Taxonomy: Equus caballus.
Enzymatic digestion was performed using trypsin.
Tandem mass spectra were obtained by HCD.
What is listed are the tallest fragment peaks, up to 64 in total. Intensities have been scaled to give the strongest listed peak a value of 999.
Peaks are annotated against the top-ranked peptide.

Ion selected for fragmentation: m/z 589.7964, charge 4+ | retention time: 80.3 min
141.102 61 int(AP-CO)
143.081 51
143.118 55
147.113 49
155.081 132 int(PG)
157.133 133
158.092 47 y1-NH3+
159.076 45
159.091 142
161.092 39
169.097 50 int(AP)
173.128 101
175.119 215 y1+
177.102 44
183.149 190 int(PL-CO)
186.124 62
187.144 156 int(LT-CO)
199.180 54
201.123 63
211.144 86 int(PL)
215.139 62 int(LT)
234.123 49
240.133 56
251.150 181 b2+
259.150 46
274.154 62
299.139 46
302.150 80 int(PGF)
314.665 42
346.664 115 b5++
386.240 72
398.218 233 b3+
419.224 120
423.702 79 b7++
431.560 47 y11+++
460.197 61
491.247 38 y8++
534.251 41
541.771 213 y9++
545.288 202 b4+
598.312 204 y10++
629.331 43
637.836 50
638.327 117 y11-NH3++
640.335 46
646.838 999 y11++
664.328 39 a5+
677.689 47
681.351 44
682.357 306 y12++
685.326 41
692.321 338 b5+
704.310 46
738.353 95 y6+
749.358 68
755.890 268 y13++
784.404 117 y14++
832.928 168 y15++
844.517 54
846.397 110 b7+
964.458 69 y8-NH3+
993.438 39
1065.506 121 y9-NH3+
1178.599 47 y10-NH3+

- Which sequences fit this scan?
  LHFFM(ox)PGFAPLTSRGSQQYR (high, 99%)

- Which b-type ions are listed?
  b2, b3, b4, b5 and b7.

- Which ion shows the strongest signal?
  m/z 646.838, ion y11++, the last 11 residues (PLTSRGSQQYR), charge 2+.